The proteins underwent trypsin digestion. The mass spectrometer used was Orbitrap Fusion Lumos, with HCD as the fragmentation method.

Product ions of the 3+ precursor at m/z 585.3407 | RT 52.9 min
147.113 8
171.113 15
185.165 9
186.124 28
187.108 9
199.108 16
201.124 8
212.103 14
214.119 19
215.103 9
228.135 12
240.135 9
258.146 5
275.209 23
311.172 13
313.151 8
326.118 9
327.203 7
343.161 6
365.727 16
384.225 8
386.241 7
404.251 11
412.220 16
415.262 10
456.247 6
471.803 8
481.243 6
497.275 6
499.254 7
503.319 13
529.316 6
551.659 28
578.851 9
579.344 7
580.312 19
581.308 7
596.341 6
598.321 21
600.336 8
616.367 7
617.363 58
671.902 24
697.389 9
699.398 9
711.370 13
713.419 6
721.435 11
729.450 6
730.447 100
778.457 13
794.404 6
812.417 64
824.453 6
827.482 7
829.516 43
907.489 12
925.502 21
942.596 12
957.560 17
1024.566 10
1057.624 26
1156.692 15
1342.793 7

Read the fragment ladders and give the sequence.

From precursor m/z 585.3407 and charge 3+, the neutral mass comes to 1753.000 Da.

y series, read from the C-terminus, beginning at water plus a proton (19.018):
y1 147.113: +128.095 = K
y2 275.209: +128.096 = K
y3 404.251: +129.042 = E
y4 503.319: +99.068 = V
y5 617.363: +114.044 = N
y6 730.447: +113.084 = L/I
y7 829.516: +99.069 = V
y8 942.596: +113.080 = L/I
y9 1057.624: +115.028 = D
y10 1156.692: +99.068 = V
y12 1342.793: +186.101 = a gap (could be S + V, in either order)
Difference between MH+ and the last y ion: 411.21 = a gap, left open

The b series goes from the N-terminus, and its starting value is a proton (1.007):
b2 199.108: +198.101 = a gap (could be P + T, in either order)
b3 313.151: +114.043 = N
b4 412.220: +99.069 = V
b5 499.254: +87.034 = S
b6 598.321: +99.067 = V
b7 697.389: +99.068 = V
b8 812.417: +115.028 = D
b9 925.502: +113.085 = L/I
b10 1024.566: +99.064 = V

Reading, N- to C-terminus: [gap 198.101]NVSVVDLVLNVEKK (unresolved stretches are given as masses). Any L could be I.

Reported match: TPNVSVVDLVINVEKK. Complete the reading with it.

198.101: TP, 198.100 by calculation
Peptide mass: 1752.999 Da (calculated).

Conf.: 95%
Explained peaks: y6 = 730.447 | b8 = 812.417 | y5 = 617.363 | y7 = 829.516 | y15^3 = 551.659 | int(NV-CO) = 186.124 | y9 = 1057.624 | y12^2 = 671.902 | y2 = 275.209 | b9 = 925.502 | b6 = 598.321 | b6-H2O = 580.312 | int(NV) = 214.119 | b2 = 199.108 | b4 = 412.220 | y6^2 = 365.727 | a2 = 171.113 | y10 = 1156.692 | int(PN) = 212.103 | y4 = 503.319 | y14^2 = 778.457 | int(PNV) = 311.172 | b9-H2O = 907.489 | y8 = 942.596 | int(IN) = 228.135 | y13^2 = 721.435 | y3 = 404.251 | y7^2 = 415.262 | b10 = 1024.566 | y10^2 = 578.851 | b7 = 697.389 | int(EK-H2O) = 240.135 | int(VD) = 215.103 | int(VS) = 187.108 | y1 = 147.113 | y8^2 = 471.803 | a4 = 384.225 | b3 = 313.151 | y5-NH3 = 600.336 | b5 = 499.254 | y12 = 1342.793 | int(VIN) = 327.203 | y3-H2O = 386.241 | int(PNVSV) = 497.275 | int(NVE) = 343.161 | b8-H2O = 794.404 | y6-NH3 = 713.419 | int(INVE) = 456.247 | y9^2 = 529.316 | int(PNVSVV) = 596.341 | b5-H2O = 481.243 | int(EK) = 258.146